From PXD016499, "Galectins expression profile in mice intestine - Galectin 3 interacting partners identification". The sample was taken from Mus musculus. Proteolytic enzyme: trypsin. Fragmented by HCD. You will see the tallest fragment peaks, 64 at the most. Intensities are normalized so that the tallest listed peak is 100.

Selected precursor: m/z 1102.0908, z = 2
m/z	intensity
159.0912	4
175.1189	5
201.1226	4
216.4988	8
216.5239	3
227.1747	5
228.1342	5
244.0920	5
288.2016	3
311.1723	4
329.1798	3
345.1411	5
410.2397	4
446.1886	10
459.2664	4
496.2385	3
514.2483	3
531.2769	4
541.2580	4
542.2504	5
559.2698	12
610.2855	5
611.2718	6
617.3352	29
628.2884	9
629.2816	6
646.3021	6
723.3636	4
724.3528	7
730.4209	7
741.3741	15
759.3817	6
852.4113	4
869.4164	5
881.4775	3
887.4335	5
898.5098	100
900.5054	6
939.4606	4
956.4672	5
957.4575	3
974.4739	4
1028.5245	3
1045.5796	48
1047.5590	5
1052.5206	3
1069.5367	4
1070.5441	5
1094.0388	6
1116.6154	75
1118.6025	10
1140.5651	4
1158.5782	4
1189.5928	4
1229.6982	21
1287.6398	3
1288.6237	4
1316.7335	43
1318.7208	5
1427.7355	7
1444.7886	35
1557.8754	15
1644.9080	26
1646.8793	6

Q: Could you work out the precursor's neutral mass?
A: 2202.167 Da, obtained as 2 × (m/z − 1.00728).

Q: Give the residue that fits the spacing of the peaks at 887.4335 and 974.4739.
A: The match is serine (S): gap 87.0404, residue mass 87.0320.

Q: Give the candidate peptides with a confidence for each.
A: TTENLSLQSIAFPAIGTGNLR
Posterior probability: 99%

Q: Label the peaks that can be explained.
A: y1+ 175.1189; y2+ 288.2016; y4+ 459.2664; y6+ 617.3352; y7+ 730.4209; y9+ 898.5098; y10+ 1045.5796; y11+ 1116.6154; y12+ 1229.6982; y13+ 1316.7335; y14+ 1444.7886; y15+ 1557.8754; y16+ 1644.9080; b4+ 446.1886; b5+ 559.2698; b6+ 646.3021; b7+ 759.3817; b8+ 887.4335; b9+ 974.4739; y9-NH3+ 881.4775; b5-H2O+ 541.2580; b5-NH3+ 542.2504; b6-H2O+ 628.2884; b6-NH3+ 629.2816; b7-H2O+ 741.3741; b9-H2O+ 956.4672; b9-NH3+ 957.4575; b10-H2O+ 1069.5367; b10-NH3+ 1070.5441; b12-H2O+ 1287.6398; b12-NH3+ 1288.6237; a5+ 531.2769; internal LS 201.1226; internal NL 228.1342; internal EN 244.0920; internal SLQ-H2O 311.1723; internal SLQ 329.1798; internal TEN 345.1411

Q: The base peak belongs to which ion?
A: Assignment for m/z 898.5098: y9+, i.e. the last 9 residues (PAIGTGNLR), charge 1+.